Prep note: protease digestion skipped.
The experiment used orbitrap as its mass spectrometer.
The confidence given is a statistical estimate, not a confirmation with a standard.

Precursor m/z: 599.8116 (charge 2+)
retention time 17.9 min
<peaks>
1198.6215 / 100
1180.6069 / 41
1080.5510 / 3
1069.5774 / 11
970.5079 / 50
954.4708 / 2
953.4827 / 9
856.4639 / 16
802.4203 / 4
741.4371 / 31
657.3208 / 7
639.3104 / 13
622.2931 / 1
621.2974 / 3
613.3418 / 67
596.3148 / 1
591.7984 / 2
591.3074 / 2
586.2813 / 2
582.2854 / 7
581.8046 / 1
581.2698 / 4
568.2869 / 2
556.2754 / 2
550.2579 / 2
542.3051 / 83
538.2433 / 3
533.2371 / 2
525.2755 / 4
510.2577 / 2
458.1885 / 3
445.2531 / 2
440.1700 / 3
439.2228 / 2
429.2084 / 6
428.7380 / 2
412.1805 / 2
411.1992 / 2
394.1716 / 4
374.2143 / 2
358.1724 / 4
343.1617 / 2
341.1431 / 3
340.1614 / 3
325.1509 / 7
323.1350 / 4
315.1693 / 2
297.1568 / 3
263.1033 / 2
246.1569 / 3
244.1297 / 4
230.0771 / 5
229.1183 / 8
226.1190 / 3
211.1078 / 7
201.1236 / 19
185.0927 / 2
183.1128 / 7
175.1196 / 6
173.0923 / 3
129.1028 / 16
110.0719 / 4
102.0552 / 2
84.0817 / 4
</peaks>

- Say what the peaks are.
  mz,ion
175.1196,y1 +R
246.1569,y2 +A
374.2143,y3 +Q
445.2531,y4 +A
542.3051,y5 +P
613.3418,y6 +A
741.4371,y7 +K
856.4639,y8 +D
428.7380,y8(2+)
970.5079,y9 +N
1069.5774,y10 +V
229.1183,b2 +EV
343.1617,b3 +N
458.1885,b4 +D
586.2813,b5 +K
657.3208,b6 +A
525.2755,y5-NH3
596.3148,y6-NH3
211.1078,b2-H2O
325.1509,b3-H2O
639.3104,b6-H2O
102.0552,a1
201.1236,a2
315.1693,a3
1198.6215,parent
230.0771,int ND
244.1297,int DK
297.1568,int PAQ
358.1724,int NDK
429.2084,int NDKA
84.0817,K-NH3 immonium

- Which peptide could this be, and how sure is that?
  EVNDKAPAQAR [0.99]